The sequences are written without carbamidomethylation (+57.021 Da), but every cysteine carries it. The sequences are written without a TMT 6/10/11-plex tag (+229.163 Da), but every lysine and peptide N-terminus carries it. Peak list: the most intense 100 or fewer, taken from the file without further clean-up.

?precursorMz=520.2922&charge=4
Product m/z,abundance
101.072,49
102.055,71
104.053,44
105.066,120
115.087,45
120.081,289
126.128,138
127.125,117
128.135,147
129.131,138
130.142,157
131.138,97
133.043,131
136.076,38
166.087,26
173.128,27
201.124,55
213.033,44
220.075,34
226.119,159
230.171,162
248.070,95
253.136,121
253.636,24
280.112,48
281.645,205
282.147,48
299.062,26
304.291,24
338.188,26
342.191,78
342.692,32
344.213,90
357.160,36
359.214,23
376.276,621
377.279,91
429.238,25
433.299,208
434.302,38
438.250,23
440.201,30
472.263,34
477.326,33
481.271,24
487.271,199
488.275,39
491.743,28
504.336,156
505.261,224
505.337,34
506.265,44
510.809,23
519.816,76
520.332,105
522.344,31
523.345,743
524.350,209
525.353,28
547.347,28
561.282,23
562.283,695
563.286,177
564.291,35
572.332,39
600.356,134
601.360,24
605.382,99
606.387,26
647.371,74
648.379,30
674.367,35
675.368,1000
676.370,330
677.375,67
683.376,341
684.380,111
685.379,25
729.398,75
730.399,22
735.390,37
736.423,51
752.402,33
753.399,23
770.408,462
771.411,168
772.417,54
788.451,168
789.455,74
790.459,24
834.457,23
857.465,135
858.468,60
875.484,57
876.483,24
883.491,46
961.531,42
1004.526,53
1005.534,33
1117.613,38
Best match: EQIEQFIPQMTAGK
Reliability: 0.99
Elemental formula: C87[13C]8H154N20[15N]2O27S | Precursor mass error: +5.4 ppm | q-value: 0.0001 | Protein match: Long-chain specific acyl-CoA dehydrogenase, mitochondrial (Acadl, P15650) | Organism: Rattus norvegicus | Precursor neutral mass: 2077.140 Da | Order not shown by the fragments: P8-Q9
Identified fragments: 376.276 -> y(1), 120.081 -> imm F, 433.299 -> y(2), 487.271 -> b(2), 230.171 -> whole tag, 130.142 -> reporter ion, 504.336 -> y(3), 128.135 -> reporter ion, 129.131 -> reporter ion, 126.128 -> reporter ion, 857.465 -> b(5), 600.356 -> b(3), 127.125 -> reporter ion, 605.382 -> y(4), 131.138 -> reporter ion, 377.279 -> y(1) iso1, 729.398 -> b(4), 102.055 -> imm E, 858.468 -> b(5) iso1, 1004.526 -> b(6), 736.423 -> y(5), 101.072 -> imm Q, 104.053 -> imm M, 961.531 -> y(7), 488.275 -> b(2) iso1, 1117.613 -> b(7), 434.302 -> y(2) iso1, 357.160 -> internal-PQM, 505.337 -> y(3) iso1, 472.263 -> y(7)-H2O 2+, 1005.534 -> b(6) iso1, 606.387 -> y(4) iso1, 481.271 -> y(7) 2+, 601.360 -> b(3) iso1, 359.214 -> b(1), 730.399 -> b(4) iso1

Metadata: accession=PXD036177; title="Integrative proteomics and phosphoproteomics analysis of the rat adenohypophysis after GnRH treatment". The sample is from Rattus norvegicus. The enzyme used for digestion was trypsin. The instrument was Q Exactive HF, and the fragmentation method was HCD.